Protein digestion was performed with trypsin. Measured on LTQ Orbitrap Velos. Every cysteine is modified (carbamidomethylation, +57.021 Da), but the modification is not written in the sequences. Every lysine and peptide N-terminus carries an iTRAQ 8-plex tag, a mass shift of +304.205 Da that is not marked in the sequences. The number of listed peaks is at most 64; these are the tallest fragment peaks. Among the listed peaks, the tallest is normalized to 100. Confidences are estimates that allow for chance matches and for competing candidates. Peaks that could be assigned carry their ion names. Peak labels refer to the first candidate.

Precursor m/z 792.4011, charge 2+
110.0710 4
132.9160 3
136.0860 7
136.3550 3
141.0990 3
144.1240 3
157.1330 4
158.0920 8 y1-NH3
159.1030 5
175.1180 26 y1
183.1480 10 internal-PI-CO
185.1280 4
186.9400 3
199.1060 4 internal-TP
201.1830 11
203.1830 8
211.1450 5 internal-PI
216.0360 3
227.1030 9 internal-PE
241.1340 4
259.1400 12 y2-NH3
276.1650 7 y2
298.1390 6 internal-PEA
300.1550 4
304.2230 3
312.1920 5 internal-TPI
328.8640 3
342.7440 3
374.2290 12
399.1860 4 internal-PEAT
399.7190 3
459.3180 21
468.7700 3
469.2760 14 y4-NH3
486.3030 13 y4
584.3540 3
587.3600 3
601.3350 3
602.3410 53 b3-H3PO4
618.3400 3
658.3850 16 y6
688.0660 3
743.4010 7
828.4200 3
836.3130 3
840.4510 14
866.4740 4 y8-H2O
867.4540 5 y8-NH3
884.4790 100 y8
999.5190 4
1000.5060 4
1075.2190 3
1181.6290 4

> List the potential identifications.
S(ph)LDPEATPITR, probability 99%

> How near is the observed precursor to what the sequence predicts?
Against the calculated m/z of 792.4028, the error is -2.2 ppm.